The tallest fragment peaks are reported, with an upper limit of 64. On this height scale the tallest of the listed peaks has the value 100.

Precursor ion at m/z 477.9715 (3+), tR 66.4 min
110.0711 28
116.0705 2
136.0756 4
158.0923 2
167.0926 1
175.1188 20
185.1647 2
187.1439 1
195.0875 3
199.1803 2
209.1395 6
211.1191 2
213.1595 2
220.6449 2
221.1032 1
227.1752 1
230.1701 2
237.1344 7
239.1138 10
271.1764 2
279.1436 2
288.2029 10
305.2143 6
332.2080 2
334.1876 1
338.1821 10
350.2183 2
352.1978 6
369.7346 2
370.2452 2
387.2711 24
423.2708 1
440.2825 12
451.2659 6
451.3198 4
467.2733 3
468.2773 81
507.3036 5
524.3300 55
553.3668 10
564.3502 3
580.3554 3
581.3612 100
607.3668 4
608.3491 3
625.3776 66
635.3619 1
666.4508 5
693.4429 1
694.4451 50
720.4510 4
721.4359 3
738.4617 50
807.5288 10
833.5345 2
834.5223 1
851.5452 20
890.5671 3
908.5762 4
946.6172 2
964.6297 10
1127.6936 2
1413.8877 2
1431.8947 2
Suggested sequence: [+304.2071]-YIILTHVIR - confident, 99%
Chemical formula: C62[13C]7H115N15[15N]2O15; Monoisotopic mass: 1430.8934 Da; Precursor mass error: -0.5 ppm; Protein match: Engulfment and cell motility 1 (Elmo1, G8CYZ7); Protein positions: 288-296
Peaks accounted for:
110.0711 immonium H
136.0756 immonium Y
158.0923 y1-17
175.1188 y1
185.1647 internal-VI-28
199.1803 internal-II-28
209.1395 internal-HV-28
211.1191 internal-TH-28
213.1595 internal-VI
221.1032 internal-TH-18
227.1752 internal-II
237.1344 internal-HV
239.1138 internal-TH
271.1764 y2-17
288.2029 y2
305.2143 whole tag
334.1876 internal-LTH-18
338.1821 internal-THV
350.2183 internal-HVI
352.1978 internal-LTH
369.7346 y6^2
370.2452 y3-17
387.2711 y3
440.2825 a1
451.2659 internal-LTHV
468.2773 b1
507.3036 y4-17
524.3300 y4
553.3668 a2
581.3612 b2
607.3668 y5-18
608.3491 y5-17
625.3776 y5
666.4508 a3
694.4451 b3
720.4510 y6-18
721.4359 y6-17
738.4617 y6
807.5288 b4
833.5345 y7-18
834.5223 y7-17
851.5452 y7
890.5671 b5-18
908.5762 b5
946.6172 y8-18
964.6297 y8
1431.8947 p

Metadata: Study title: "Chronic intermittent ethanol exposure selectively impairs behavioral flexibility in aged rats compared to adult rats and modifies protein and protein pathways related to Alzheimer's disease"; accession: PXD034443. Species: Rattus norvegicus. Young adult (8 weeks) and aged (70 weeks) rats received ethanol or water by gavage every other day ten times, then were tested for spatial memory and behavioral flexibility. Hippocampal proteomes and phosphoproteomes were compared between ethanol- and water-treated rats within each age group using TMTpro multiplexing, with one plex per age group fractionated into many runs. Experimental condition: material: hippocampus; time: young adult (8 weeks old at start); tmt mix: ethanol gavage and water gavage rats; fraction: 24. Digestion protease: trypsin. MS instrument: Q Exactive HF.